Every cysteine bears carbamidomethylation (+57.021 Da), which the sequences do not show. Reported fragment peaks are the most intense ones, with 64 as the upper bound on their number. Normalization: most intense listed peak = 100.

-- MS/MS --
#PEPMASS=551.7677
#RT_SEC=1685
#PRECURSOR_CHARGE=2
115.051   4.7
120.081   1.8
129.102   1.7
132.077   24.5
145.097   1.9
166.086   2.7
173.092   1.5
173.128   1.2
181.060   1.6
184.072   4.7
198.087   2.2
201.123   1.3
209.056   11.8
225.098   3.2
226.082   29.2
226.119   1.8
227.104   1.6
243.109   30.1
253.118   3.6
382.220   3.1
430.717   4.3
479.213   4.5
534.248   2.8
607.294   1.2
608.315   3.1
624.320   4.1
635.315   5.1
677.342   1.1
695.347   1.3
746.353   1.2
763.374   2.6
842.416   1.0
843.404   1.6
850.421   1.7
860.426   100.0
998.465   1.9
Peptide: NQPQRPESF 99%
Intensity explained: 77%
Bonds covered: 6 of 8
Source protein: DISP complex protein LRCH3 (LRCH3, Q96II8)
Protein positions: 604-612
Protein's organism: Homo sapiens
Precursor neutral mass: 1101.521 Da
Order not shown by the fragments: N1-Q2, P6-E7
Peak labels:
120.081	immonium F
166.086	y1
225.098	b2-H2O
226.082	b2-NH3
226.119	int QP
227.104	int PE
243.109	b2
253.118	y2
382.220	int PQR
430.717	y7(2+)
479.213	y4
607.294	b5-NH3
608.315	int PQRPE
624.320	b5
635.315	y5
695.347	int PQRPES
746.353	y6-NH3
763.374	y6
842.416	y7-H2O
843.404	y7-NH3
850.421	b7
860.426	y7

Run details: Taxonomy: Homo sapiens. The fragments were produced by HCD.